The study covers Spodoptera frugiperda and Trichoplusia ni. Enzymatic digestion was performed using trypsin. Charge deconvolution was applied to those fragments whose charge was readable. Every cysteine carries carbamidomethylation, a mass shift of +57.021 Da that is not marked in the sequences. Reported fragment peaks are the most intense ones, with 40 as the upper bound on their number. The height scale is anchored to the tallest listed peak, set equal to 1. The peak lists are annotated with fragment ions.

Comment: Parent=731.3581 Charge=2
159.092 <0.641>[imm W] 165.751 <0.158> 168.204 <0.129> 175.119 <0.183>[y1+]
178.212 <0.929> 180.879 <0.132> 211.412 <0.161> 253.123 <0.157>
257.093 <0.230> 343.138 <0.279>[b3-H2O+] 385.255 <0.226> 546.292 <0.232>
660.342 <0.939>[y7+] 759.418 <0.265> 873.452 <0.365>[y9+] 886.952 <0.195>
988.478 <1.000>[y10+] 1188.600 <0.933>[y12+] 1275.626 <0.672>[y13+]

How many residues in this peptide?
Number of residues: 14.

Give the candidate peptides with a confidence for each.
WSSLDNVNSGAGVR
How sure: secure